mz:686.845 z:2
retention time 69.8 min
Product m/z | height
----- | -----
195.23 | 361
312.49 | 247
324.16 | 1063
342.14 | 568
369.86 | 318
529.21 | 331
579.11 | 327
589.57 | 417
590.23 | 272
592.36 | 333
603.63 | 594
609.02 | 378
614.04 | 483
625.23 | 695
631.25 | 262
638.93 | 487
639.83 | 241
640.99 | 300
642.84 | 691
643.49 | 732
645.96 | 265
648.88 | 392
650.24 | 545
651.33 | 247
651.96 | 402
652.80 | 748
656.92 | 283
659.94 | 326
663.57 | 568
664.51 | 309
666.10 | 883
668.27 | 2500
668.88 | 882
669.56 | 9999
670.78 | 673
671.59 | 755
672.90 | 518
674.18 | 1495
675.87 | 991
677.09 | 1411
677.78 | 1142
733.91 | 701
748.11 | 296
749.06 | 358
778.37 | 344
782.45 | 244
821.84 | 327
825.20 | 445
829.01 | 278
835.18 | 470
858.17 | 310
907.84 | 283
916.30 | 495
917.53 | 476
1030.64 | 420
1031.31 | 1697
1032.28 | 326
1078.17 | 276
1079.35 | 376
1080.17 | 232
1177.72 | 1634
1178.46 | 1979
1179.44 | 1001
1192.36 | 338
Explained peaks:
324.16,b(3)-H2O
342.14,b(3)
625.23,y(5)
677.78,precursor-H2O²⁺
748.11,b(6)
835.18,b(7)
916.30,y(7)
1031.31,y(8)
1032.28,y(8) M+1
1178.46,y(9)
1179.44,y(9) M+1
1192.36,b(10)
Top candidate: GHFDYQSLLMR(+6) (confidence 99%)
Calculated monoisotopic mass: 1371.6701 Da
Explained intensity: 21%
Bonds covered: 6 of 10
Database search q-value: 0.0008
Precursor neutral mass: 1371.675 Da
Residues whose order the peaks leave open: G1-H2, Y5-Q6, L8-M10

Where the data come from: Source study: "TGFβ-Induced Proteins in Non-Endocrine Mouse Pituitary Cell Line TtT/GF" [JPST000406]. Organism(s): Mus musculus. Recorded for this sample: strain: TtT/GF; material: cultured cells; silac mix: vehicle (light) and SB431542 TGFβ receptor I inhibitor (heavy); fraction: fraction 15. Proteins were digested with trypsin. Which instrument? LTQ Orbitrap. Fragment tolerance: 0.5 m/z.